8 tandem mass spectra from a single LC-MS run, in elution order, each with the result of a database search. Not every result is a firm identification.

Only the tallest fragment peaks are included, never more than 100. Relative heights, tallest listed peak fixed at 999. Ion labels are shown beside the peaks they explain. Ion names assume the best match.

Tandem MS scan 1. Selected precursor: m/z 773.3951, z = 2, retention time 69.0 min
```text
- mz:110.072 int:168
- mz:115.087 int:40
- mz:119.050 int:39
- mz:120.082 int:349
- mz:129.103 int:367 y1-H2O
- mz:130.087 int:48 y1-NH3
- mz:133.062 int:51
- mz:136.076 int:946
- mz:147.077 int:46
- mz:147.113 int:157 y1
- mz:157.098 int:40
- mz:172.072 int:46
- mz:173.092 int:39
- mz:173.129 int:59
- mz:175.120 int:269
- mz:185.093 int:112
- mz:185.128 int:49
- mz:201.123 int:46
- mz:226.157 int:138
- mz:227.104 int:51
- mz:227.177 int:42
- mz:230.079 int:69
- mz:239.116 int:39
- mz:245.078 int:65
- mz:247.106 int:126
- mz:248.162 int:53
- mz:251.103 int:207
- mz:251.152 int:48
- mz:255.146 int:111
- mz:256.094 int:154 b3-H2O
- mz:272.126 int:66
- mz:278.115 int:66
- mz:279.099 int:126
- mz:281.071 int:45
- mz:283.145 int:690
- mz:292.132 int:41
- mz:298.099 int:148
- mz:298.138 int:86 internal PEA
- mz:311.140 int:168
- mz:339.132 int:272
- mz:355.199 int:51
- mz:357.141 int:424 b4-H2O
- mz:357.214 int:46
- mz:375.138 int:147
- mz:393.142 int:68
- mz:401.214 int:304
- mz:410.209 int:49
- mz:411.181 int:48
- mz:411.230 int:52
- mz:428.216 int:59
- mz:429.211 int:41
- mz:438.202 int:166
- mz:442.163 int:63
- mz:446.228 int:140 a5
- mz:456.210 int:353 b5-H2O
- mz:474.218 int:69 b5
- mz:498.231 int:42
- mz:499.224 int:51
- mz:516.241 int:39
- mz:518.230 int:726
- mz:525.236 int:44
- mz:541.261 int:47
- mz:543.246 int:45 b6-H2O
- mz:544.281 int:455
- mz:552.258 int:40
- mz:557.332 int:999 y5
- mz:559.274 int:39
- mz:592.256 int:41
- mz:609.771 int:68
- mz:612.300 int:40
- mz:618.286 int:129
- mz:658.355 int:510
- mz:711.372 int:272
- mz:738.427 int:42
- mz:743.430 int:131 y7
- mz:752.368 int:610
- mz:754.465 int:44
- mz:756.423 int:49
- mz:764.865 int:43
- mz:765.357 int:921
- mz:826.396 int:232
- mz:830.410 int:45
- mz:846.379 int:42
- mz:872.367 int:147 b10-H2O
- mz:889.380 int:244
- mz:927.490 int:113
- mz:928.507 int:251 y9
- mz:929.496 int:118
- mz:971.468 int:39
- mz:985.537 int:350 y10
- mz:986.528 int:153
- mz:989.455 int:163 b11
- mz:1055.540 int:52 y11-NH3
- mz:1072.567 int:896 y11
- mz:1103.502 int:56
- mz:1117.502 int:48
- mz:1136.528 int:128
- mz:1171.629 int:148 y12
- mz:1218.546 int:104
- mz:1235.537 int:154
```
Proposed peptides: {"N[+0.9840]GTTVSGGQSVPEAIK": 0.90}

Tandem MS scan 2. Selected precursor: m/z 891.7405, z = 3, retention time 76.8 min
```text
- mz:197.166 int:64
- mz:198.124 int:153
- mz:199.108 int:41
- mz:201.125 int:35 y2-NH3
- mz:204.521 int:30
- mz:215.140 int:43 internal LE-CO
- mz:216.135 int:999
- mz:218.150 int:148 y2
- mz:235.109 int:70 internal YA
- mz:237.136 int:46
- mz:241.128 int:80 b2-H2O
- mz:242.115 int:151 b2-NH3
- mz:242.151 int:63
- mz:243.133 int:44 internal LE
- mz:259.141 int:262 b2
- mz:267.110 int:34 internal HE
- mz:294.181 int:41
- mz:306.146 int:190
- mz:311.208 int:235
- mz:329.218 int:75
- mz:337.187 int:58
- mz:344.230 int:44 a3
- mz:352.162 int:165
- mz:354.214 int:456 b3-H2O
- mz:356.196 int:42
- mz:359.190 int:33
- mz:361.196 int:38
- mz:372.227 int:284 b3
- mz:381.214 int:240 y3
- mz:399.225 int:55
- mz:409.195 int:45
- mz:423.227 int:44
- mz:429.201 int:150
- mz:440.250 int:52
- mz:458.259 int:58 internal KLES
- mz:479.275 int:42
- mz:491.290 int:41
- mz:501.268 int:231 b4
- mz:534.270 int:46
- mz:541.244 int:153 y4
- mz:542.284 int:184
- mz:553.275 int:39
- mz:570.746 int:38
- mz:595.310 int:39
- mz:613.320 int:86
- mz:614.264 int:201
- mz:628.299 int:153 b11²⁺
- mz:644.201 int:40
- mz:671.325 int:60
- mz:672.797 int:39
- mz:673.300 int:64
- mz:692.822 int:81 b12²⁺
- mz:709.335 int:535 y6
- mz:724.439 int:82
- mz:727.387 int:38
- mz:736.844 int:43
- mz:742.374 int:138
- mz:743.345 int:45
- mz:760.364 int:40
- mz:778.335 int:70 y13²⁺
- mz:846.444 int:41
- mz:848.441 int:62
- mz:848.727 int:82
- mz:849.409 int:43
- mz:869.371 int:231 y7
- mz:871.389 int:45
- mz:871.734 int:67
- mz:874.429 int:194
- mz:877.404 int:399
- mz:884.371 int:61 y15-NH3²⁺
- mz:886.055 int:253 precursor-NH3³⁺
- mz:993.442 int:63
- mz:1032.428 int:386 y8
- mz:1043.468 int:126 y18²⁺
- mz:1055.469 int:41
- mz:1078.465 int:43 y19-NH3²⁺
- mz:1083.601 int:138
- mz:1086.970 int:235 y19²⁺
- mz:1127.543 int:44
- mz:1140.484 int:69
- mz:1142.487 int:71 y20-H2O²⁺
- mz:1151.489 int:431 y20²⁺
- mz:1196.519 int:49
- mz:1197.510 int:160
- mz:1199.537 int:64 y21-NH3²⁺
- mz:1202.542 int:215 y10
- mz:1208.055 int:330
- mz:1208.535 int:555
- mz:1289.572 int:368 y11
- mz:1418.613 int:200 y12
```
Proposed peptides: {"[+43.0058]-SKLESTTVNDHESGIYC[+57.0215]PAC[+57.0215]YAK": 0.75}

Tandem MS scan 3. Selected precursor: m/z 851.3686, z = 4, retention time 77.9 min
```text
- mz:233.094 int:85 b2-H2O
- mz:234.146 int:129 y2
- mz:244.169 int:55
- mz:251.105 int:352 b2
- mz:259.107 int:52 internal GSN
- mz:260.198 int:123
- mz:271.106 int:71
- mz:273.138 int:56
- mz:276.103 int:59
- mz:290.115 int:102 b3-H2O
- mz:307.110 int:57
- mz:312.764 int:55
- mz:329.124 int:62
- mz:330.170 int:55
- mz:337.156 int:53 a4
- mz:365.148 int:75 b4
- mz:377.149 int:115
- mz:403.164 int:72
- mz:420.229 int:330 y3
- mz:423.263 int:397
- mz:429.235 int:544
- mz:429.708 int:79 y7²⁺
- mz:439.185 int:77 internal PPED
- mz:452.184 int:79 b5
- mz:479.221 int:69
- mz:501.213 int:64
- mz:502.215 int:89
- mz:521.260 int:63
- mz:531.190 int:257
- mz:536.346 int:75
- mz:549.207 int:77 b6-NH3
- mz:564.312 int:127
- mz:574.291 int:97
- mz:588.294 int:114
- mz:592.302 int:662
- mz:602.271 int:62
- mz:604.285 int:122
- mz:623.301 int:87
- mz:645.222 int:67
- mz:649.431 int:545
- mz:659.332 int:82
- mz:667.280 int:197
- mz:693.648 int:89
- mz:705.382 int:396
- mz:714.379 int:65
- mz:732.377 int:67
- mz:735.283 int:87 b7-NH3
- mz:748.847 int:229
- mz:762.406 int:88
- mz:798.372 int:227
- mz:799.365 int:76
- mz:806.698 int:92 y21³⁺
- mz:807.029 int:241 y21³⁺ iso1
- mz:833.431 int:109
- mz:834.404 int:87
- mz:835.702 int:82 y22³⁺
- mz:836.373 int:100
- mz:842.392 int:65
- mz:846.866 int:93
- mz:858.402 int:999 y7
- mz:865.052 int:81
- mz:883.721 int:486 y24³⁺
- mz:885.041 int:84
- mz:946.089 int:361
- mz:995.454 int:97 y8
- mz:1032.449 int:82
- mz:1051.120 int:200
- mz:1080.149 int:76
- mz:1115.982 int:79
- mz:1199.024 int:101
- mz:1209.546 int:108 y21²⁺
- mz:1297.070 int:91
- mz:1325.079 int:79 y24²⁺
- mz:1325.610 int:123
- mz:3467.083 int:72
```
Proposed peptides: {"YSGGSNWGSSPAGDDRDYGYGQQHPPEDWSK with an M+2 precursor": 0.85}

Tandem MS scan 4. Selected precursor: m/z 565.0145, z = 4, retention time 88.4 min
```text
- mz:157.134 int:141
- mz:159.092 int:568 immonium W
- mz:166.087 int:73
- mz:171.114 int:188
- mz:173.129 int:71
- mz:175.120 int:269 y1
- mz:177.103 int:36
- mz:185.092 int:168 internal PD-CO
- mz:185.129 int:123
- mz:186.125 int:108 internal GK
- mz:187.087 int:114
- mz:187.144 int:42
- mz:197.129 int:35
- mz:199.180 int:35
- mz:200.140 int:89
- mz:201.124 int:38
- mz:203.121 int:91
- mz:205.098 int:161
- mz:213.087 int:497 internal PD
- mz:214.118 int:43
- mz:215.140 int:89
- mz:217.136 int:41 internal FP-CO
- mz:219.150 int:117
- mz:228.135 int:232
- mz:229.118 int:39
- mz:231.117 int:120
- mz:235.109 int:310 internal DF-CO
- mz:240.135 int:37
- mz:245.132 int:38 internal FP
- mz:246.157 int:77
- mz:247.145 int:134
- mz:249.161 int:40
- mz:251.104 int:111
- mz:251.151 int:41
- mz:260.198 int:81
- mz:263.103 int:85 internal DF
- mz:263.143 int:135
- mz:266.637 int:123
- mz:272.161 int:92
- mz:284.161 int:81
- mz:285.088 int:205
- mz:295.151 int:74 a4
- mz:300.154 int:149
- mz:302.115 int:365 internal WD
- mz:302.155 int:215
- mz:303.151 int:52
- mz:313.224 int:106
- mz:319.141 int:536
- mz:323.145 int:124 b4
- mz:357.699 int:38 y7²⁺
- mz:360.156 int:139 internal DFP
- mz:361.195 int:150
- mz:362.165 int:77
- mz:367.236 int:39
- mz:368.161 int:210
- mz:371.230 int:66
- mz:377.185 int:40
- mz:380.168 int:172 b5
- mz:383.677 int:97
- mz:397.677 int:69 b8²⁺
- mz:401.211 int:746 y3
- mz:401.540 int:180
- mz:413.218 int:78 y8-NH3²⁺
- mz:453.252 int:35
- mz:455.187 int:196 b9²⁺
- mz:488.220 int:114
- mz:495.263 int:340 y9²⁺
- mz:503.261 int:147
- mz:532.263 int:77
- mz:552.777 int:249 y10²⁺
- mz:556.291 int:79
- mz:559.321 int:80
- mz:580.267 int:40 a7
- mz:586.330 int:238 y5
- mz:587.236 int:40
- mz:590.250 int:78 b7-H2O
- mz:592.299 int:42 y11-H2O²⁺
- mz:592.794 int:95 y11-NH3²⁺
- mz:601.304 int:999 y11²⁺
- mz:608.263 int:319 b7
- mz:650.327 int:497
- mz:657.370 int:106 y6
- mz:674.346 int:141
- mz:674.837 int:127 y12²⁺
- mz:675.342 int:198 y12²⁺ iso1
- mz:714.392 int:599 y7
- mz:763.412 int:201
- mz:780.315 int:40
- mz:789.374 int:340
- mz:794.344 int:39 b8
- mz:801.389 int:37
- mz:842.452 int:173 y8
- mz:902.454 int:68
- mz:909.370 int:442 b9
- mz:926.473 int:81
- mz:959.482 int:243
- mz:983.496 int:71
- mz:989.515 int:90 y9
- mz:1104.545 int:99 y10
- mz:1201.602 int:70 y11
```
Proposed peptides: {"AGGHGPMWDFPDFQGAGKPER": 0.99}

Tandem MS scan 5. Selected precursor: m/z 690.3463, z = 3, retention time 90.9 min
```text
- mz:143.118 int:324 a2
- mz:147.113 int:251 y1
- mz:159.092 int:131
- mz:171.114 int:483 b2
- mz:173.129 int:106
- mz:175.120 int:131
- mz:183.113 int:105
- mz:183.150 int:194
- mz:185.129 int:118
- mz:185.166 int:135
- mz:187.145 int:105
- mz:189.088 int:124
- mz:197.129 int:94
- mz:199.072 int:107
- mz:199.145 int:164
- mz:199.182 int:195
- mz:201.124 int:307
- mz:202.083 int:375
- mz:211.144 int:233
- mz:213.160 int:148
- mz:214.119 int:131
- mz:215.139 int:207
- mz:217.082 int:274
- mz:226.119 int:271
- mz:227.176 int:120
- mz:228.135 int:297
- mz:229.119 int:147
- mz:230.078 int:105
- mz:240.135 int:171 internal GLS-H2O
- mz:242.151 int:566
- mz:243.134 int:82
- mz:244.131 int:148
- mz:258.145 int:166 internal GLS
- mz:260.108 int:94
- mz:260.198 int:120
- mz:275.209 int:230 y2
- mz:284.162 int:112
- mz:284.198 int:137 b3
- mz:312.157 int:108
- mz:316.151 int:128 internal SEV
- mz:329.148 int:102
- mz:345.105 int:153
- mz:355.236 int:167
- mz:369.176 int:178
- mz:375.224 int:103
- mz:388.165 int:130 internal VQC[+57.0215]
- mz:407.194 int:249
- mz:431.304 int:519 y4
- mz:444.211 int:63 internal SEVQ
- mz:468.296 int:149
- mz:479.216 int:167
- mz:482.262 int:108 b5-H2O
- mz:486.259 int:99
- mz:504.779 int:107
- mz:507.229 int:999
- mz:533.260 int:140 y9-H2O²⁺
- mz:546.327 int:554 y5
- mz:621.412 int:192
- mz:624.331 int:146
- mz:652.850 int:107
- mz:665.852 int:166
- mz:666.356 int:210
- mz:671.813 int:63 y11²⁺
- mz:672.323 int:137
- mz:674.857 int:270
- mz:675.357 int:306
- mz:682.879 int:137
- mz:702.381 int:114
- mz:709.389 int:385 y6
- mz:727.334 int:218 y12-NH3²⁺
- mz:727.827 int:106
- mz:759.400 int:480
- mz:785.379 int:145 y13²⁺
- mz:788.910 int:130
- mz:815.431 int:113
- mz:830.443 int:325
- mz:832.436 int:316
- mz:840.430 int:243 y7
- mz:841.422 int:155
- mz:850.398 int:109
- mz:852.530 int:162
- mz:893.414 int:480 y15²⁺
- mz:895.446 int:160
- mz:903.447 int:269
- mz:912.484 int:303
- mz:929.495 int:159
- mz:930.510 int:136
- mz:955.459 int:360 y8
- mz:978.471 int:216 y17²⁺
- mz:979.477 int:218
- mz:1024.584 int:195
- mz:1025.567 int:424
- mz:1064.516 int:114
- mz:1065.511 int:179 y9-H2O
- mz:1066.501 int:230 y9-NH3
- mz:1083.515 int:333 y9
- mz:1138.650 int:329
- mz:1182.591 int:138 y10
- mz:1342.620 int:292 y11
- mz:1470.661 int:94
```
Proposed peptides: {"LGLSEVQC[+57.0215]VQDMYN[+0.9840]GVKK": 0.99}

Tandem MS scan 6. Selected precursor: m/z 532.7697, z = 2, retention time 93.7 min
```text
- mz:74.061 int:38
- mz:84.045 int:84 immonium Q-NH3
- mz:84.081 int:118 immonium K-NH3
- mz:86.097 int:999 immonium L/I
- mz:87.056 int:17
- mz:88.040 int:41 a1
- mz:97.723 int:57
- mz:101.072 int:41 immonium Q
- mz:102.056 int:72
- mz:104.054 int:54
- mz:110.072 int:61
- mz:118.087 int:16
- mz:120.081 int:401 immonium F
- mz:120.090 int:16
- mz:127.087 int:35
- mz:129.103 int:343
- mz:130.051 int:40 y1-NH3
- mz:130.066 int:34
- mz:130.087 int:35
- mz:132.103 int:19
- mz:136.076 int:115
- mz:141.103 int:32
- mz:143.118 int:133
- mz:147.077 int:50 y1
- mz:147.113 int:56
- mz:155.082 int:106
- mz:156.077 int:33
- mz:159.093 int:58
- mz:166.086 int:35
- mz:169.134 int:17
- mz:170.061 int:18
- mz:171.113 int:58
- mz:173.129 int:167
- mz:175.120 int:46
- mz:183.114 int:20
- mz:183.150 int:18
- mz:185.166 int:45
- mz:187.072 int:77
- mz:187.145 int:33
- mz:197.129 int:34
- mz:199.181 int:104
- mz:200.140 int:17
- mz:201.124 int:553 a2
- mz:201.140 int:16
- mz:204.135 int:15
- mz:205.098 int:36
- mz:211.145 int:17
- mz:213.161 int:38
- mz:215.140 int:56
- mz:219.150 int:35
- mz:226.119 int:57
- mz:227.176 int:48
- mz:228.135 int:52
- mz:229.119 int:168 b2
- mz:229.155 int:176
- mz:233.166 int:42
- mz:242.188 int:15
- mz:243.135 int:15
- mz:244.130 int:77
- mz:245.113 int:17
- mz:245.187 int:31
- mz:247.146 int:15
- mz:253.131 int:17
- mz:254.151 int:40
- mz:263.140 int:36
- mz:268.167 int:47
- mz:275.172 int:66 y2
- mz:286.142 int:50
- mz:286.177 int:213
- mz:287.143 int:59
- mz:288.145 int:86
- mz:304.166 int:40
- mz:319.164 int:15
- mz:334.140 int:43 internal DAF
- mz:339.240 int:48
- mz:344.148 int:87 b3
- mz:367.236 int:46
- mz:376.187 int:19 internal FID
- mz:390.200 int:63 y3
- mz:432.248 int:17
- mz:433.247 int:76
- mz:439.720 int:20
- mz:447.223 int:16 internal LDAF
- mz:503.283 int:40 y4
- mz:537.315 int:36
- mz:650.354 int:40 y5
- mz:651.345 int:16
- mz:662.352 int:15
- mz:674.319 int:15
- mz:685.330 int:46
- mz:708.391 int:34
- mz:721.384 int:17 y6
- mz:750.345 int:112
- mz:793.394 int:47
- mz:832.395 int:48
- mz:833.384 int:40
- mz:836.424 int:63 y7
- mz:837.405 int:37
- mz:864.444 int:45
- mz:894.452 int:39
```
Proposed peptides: {"DLDAFIDKQ": 0.90}

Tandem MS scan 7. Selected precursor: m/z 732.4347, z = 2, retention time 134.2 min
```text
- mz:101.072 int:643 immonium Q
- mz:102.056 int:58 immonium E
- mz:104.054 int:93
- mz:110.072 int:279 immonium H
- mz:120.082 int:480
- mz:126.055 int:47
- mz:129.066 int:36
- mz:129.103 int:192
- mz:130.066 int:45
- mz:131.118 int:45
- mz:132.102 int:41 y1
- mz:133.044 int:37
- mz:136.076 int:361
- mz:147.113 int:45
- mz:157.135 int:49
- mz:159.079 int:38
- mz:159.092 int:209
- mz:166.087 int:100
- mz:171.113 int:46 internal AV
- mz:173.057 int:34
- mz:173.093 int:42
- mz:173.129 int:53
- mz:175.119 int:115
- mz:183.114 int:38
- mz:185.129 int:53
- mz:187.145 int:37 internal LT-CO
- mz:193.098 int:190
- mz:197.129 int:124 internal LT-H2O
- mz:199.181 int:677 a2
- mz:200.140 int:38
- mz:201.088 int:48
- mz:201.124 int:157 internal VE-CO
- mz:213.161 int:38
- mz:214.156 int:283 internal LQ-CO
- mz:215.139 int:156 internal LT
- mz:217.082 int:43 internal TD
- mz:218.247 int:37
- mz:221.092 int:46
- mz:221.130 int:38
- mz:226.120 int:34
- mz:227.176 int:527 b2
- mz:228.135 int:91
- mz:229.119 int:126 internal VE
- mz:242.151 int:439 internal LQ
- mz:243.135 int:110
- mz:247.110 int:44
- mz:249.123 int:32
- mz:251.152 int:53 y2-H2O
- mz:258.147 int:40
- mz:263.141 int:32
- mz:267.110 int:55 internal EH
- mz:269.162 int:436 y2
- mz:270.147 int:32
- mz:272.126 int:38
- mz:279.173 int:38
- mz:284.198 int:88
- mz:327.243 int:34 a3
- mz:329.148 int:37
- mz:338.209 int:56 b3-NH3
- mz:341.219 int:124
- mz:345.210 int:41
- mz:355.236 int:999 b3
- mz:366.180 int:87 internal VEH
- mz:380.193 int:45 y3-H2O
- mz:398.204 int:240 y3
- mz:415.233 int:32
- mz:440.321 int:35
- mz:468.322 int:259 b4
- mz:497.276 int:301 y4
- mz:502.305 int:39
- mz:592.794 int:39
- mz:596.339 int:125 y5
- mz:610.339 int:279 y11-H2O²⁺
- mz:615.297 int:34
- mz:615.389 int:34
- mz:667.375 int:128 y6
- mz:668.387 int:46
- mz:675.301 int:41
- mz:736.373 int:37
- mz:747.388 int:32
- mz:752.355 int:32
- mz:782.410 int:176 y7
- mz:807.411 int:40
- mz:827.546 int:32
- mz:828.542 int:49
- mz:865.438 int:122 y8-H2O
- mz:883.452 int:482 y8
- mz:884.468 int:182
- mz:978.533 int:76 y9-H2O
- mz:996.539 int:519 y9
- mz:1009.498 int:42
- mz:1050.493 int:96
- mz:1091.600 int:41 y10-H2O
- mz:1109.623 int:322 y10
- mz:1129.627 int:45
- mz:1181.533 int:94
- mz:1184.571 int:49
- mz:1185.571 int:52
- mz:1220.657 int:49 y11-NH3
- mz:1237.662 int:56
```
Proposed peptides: {"LLQILTDAVVEHL": 0.99}

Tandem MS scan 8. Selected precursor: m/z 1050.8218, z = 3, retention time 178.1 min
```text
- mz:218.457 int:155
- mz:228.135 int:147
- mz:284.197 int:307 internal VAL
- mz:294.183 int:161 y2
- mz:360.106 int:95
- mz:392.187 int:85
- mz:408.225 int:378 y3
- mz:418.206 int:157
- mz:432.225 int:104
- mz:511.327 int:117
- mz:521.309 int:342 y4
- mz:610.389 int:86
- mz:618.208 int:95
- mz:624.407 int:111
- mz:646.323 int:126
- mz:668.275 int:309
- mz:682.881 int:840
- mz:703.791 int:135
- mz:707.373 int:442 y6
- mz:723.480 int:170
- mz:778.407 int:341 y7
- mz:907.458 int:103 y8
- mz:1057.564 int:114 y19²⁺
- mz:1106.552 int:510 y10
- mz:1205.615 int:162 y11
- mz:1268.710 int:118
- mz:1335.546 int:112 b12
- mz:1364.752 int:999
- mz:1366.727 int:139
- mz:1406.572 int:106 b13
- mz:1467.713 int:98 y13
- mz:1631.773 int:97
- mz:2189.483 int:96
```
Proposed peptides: {"DVDSEC[+57.0215]SQDTVVALYDFVAQEAGELNFK with an M+1 precursor": 0.90}

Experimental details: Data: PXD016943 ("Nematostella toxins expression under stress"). Species: Nematostella vectensis. The digest was prepared with trypsin. Spectra were acquired by HCD fragmentation; the instrument was Q Exactive.